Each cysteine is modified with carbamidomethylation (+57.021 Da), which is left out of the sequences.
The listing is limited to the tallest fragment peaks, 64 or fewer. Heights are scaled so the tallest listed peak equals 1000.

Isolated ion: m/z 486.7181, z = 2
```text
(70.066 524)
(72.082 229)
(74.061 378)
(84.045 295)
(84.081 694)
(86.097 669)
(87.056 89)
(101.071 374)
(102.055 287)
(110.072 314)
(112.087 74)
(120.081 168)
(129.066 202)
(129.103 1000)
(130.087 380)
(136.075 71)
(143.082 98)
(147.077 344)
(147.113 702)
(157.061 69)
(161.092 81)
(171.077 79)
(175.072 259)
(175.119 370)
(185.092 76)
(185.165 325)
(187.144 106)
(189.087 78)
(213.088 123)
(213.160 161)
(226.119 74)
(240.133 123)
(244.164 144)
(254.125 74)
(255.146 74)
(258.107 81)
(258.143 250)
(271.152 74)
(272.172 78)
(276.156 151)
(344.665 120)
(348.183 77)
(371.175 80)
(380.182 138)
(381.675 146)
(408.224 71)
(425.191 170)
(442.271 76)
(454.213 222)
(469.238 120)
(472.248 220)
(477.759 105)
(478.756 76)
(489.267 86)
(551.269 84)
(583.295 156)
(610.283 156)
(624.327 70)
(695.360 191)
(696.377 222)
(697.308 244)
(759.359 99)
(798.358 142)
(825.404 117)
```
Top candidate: SSTSSDNFK
How sure: confident
Modifications: none
Molecular formula: C39H61N11O18
Monoisotopic mass: 971.4196 Da
Mass error: +2.1 ppm
From protein: NHS-like protein 1 (NHSL1, Q5SYE7)
Residues: 1416-1424
Organism: Homo sapiens
Neutral mass: 971.422 Da
Fragment matches: 74.06 T immonium, 84.08 K-17 immonium, 87.06 N immonium, 120.08 F immonium, 129.10 y_1-18, 130.09 y_1-17, 147.08 a_2, 147.11 y_1, 157.06 b_2-18, 175.07 b_2, 258.11 b_3-18, 408.22 y_3, 610.28 y_5, 697.31 y_6, 798.36 y_7

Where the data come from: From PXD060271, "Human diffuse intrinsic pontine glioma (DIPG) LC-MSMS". The biological material was derived from Homo sapiens. Protein digestion was performed with trypsin. Mass spectrometer: Q Exactive HF. Fragmentation method: HCD.